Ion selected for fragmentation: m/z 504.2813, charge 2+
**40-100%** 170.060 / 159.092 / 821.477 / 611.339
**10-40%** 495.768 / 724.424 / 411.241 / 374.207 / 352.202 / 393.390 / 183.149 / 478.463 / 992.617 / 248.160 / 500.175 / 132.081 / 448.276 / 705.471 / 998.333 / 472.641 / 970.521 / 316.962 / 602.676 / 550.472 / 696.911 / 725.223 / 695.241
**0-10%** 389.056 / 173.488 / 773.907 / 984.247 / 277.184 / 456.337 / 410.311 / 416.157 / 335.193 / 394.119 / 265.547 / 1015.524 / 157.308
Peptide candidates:
1. WPLYLSTK (prob. 99%)
Chemical formula: C50H74N10O12; Monoisotopic mass: 1006.5488 Da; Error: -0.7 ppm; Observed mass: 1006.548 Da; Stretches of unproven order: T7-K8
Fragment ions: 159.092 imm. W, 248.160 y2, 335.193 y3, 374.207 internal PLY, 411.241 y7 2+, 448.276 y4, 495.768 parent-NH3 2+, 611.339 y5, 724.424 y6, 821.477 y7

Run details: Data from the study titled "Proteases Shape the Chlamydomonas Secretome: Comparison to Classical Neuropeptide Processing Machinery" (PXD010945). The biological material was derived from Chlamydomonas reinhardtii. Soluble mating secretome separated by SDS-PAGE, gel slices in-gel digested with trypsin; nanoUPLC C18 reversed-phase, 3-35% acetonitrile gradient, Orbitrap Fusion DDA; Mascot search. Experimental condition: material: soluble secretome of mating gametes; extract: SDS-PAGE gel slice, tryptic digest. Proteolysis was carried out with trypsin. The experiment used Orbitrap Fusion as its mass spectrometer.